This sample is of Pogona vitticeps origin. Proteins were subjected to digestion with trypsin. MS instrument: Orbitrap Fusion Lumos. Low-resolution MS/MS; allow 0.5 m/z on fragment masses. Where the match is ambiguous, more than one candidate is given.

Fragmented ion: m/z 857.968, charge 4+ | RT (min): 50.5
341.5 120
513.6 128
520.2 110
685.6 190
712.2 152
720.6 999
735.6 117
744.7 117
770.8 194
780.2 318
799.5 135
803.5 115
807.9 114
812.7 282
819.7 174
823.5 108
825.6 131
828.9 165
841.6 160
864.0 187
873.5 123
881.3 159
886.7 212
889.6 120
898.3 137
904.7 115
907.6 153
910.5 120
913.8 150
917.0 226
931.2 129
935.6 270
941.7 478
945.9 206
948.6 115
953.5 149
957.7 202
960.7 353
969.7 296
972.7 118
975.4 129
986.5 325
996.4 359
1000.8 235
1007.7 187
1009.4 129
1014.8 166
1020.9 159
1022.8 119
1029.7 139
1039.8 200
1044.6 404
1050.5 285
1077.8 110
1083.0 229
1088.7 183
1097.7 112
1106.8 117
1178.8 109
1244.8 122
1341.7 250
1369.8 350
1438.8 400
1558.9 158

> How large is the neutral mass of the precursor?
3427.843 Da, i.e. (m/z − 1.00728) × 4.

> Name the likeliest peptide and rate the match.
HILPRGAPVPPPPASAPAYTPPSISASSQAPAVAR - 99%

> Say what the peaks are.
[(513.6, "y5"), (520.2, "b10(2+)"), (744.7, "b15(2+)"), (780.2, "b16(2+)"), (799.5, "y8"), (819.7, "b17-18(2+)"), (825.6, "b8-17"), (828.9, "b17(2+)"), (864.0, "b18(2+)"), (886.7, "y9"), (941.7, "b9"), (945.9, "b19(2+)"), (957.7, "y10"), (996.4, "b20(2+)"), (1022.8, "y32(3+)"), (1044.6, "y11"), (1050.5, "y22(2+)"), (1244.8, "y13 or y26(2+)"), (1341.7, "y14"), (1438.8, "y15"), (1558.9, "b16")]

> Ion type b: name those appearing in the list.
b9, b10, b15, b16, b17, b18, b19 and b20.

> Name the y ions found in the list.
y5, y8, y9, y10, y11, y14, y15, y22 and y32.